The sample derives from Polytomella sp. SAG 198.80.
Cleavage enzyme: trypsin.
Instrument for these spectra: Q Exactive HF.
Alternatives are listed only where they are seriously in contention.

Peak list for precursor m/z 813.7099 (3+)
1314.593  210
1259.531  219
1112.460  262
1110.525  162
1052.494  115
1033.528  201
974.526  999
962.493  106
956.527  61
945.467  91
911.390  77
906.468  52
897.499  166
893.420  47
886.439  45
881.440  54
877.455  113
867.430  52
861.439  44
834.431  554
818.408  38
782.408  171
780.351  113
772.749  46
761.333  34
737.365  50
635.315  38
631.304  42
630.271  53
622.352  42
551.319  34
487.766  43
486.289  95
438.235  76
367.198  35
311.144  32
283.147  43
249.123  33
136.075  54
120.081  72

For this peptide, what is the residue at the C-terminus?
K = lysine.

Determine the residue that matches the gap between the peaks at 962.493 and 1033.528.
Peak-to-peak difference 71.035; matches alanine (A), residue mass 71.037.

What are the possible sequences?
* VAN[Deamidated]HDELMSNFFAQPDALAYGK (confidence 90%)

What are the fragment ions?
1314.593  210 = unassigned
1259.531  219 = b11
1112.460  262 = b10
1110.525  162 = unassigned
1052.494  115 = unassigned
1033.528  201 = y10
974.526  999 = unassigned
962.493  106 = y9
956.527  61 = unassigned
945.467  91 = y9-NH3
911.390  77 = b8
906.468  52 = unassigned
897.499  166 = unassigned
893.420  47 = unassigned
886.439  45 = unassigned
881.440  54 = unassigned
877.455  113 = unassigned
867.430  52 = unassigned
861.439  44 = unassigned
834.431  554 = y8
818.408  38 = unassigned
782.408  171 = unassigned
780.351  113 = b7
772.749  46 = unassigned
761.333  34 = unassigned
737.365  50 = unassigned
635.315  38 = unassigned
631.304  42 = internal PDALAY
630.271  53 = b11(2+)
622.352  42 = y6
551.319  34 = y5
487.766  43 = unassigned
486.289  95 = unassigned
438.235  76 = y4
367.198  35 = y3
311.144  32 = unassigned
283.147  43 = unassigned
249.123  33 = unassigned
136.075  54 = Y immonium
120.081  72 = F immonium

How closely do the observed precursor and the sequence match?
Computed m/z 813.7144, giving -5.5 ppm error.

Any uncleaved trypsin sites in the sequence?
Missed sites: 0.

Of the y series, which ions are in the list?
y3, y4, y5, y6, y8, y9 and y10.